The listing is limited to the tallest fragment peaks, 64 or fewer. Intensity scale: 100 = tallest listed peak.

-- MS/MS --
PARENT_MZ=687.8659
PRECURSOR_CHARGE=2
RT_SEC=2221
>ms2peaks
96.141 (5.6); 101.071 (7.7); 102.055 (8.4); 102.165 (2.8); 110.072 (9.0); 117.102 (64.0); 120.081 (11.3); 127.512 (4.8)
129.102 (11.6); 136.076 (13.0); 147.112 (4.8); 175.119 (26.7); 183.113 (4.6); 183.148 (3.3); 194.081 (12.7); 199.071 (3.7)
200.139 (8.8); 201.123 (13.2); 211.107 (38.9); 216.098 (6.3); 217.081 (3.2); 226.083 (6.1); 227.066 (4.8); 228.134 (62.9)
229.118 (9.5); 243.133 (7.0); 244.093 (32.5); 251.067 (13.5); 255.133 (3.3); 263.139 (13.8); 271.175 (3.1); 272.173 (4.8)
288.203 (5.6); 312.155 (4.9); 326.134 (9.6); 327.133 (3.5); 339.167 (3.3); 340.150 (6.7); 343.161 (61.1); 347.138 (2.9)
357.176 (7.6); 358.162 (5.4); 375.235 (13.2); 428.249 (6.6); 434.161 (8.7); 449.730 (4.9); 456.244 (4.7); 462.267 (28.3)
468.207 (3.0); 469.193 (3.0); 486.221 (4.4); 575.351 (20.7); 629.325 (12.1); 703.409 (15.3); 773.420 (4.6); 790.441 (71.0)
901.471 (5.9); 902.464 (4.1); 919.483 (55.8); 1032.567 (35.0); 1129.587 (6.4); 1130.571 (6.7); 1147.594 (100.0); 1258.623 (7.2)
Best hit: VQDLESQLSSLR
Certainty: 99%
Mods: none | Formula: C57H99N17O22 | Calculated monoisotopic mass: 1373.7151 Da | Error: +1.6 ppm | Explained intensity: 77%
Peak annotations:
- 175.119: y1+
- 288.203: y2+
- 375.235: y3+
- 462.267: y4+
- 575.351: y5+
- 703.409: y6+
- 790.441: y7+
- 919.483: y8+
- 1032.567: y9+
- 1147.594: y10+
- 228.134: b2+
- 343.161: b3+
- 456.244: b4+
- 271.175: y2-NH3+
- 773.420: y7-NH3+
- 901.471: y8-H2O+
- 902.464: y8-NH3+
- 1129.587: y10-H2O+
- 1130.571: y10-NH3+
- 1258.623: y11-NH3+
- 629.325: y11-H2O++
- 211.107: b2-NH3+
- 326.134: b3-NH3+
- 200.139: a2+
- 428.249: a4+
- 183.113: int(LS-H2O)
- 199.071: int(ES-H2O)
- 201.123: int(LS)
- 216.098: int(SQ)
- 217.081: int(ES)
- 229.118: int(DL)
- 243.133: int(LE)
- 244.093: int(QD)
- 340.150: int(DLE-H2O)
- 357.176: int(QDL)
- 358.162: int(DLE)
- 486.221: int(QDLE)
- 101.071: imm. Q
- 102.055: imm. E

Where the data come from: Proteins of the sea anemone Heteractis magnifica tentacle and column were profiled by integrating transcriptome and shotgun proteomics to catalogue venom and functional protein families. This deposit holds tissue proteome runs; the tissues were compared descriptively. The sample: organism: Heteractis magnifica; material: tentacle tissue. The digest was prepared with trypsin. MS instrument: Q Exactive | fragmentation: HCD.